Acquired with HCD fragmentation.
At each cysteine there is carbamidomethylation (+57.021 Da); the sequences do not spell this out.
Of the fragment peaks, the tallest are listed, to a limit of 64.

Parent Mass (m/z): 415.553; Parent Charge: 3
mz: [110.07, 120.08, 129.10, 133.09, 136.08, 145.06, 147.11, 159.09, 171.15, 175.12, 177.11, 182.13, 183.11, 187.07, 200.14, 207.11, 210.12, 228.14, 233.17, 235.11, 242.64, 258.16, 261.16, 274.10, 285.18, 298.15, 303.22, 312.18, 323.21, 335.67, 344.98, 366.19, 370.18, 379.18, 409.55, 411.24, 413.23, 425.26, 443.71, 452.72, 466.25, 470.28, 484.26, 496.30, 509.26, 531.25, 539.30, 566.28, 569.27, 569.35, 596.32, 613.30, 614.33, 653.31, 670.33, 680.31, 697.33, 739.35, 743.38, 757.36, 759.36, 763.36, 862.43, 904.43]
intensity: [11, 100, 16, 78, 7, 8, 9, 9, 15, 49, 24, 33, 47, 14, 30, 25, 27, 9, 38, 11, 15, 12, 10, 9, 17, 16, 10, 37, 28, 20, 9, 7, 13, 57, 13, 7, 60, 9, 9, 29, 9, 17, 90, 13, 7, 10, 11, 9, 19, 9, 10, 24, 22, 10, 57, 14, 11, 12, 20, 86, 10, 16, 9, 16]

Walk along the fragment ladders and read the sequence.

For the precursor at m/z 415.553 in charge state 3+, the neutral mass is 1243.637 Da.

The y series is read from the C-terminus and starts from water plus a proton (19.018):
y1 175.12: +156.10 = R
y2 312.18: +137.06 = H
y3 413.23: +101.05 = T
y4 484.26: +71.03 = A
y5 613.30: +129.04 = E
y6 670.33: +57.03 = G
y7 757.36: +87.03 = S
y8 904.43: +147.07 = F
From the last y ion up to MH+: 340.21 = residues left unassigned

So far the sequence reads {340.21}FSGEATHR, with masses in place of the unread parts.

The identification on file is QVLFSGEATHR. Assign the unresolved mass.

QVL weighs 340.211, for the gap of 340.21.
Total: 1243.631 Da calculated, 1243.637 Da from the precursor.

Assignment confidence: 99%
Annotated peaks: 110.07 imm(H) | 120.08 imm(F) | 145.06 internal SG | 175.12 y1 | 187.07 internal GE | 200.14 a2 | 207.11 y3(2+) | 210.12 b2-18 | 228.14 b2 | 233.17 internal LF-28 | 235.11 internal FS | 242.64 y4(2+) | 261.16 internal LF | 274.10 internal SGE | 298.15 y5-18(2+) | 312.18 y2 | 323.21 b3-18 | 335.67 y6(2+) | 370.18 y7-18(2+) | 379.18 y7(2+) | 409.55 precursor-18(3+) | 413.23 y3 | 443.71 y8-18(2+) | 452.72 y8(2+) | 466.25 y4-18 | 470.28 b4-18 | 484.26 y4 | 509.26 y9(2+) | 613.30 y5 | 614.33 b6-18 | 670.33 y6 | 739.35 y7-18 | 743.38 b7-18 | 757.36 y7 | 904.43 y8